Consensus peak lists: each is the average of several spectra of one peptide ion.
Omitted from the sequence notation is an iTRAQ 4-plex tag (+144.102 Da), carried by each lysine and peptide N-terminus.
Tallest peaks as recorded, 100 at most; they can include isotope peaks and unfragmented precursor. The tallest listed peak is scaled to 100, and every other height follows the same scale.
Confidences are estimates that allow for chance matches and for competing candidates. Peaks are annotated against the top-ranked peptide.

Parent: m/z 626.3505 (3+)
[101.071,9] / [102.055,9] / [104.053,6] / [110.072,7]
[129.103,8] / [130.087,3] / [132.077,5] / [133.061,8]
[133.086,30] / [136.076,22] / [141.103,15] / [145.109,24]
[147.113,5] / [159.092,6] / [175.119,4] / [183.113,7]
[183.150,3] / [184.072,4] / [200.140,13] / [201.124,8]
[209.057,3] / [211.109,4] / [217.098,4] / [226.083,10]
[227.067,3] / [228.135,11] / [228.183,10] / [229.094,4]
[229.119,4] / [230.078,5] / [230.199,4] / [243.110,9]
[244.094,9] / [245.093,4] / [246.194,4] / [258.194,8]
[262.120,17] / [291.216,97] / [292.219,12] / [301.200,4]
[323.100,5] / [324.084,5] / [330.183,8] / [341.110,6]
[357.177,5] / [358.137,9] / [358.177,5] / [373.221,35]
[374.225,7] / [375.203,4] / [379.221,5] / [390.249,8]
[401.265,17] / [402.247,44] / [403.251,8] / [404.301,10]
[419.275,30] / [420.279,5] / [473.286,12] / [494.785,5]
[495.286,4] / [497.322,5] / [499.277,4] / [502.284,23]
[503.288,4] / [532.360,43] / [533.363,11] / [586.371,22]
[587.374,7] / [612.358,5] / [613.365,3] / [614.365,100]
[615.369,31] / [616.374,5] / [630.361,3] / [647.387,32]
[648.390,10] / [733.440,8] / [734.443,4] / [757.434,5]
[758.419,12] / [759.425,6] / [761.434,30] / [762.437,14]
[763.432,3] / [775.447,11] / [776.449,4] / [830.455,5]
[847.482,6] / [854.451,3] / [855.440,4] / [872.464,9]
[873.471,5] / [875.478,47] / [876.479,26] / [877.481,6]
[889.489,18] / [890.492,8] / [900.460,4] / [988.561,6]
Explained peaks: y1 at 291.216 | y2 at 419.275 | y3 at 532.360 | y4 at 647.387 | y5 at 775.447 | y6 at 889.489 | y11+++ at 502.284 | b1 at 258.194 | b2 at 373.221 | b4 at 614.365 | b5 at 761.434 | b6 at 875.478 | b7 at 988.561 | y2-H2O at 401.265 | y2-NH3 at 402.247 | y4-NH3 at 630.361 | y5-H2O at 757.434 | y5-NH3 at 758.419 | y5-H2O++ at 379.221 | y6-NH3 at 872.464 | a1 at 230.199 | a3 at 473.286 | a4 at 586.371 | a5 at 733.440 | a6 at 847.482 | int. NI-CO at 200.140 | int. DL-CO at 201.124 | int. NI at 228.135 | int. DL at 229.119 | int. NQ at 243.110 | int. DQ at 244.094 | int. FN at 262.120 | int. DQL at 357.177 | int. NQD at 358.137 | int. LFN at 375.203 | immonium Q at 101.071 | intact tag at 145.109 | int. DQ isotope at 245.093 | y1 isotope at 292.219 | b2 isotope at 374.225 | y2-NH3 isotope at 403.251 | y2 isotope at 420.279 | y3 isotope at 533.363 | a4 isotope at 587.374 | b4 isotope at 615.369 | b4 2nd isotope at 616.374 | y4 isotope at 648.390 | a5 isotope at 734.443 | y5-NH3 isotope at 759.425 | b5 isotope at 762.437 | b5 2nd isotope at 763.432 | y5 isotope at 776.449 | y6-NH3 isotope at 873.471 | b6 isotope at 876.479 | b6 2nd isotope at 877.481 | y6 isotope at 890.492
Proposed peptide: LDQLFNINQDLQK - 99%
Formula: C78[13C]6H137N21[15N]2O25 | Theoretical neutral mass: 1876.0298 Da | Explained intensity: 76% | Cleavages seen: 11 of 12 | Protein match: Protein PFC0760c (PFC0760c, O77384) | Position in protein: 1826-1838 | Order not fixed by the main ion series: Q3-L4

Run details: Source species: Plasmodium falciparum. The spectra were recorded with HCD fragmentation.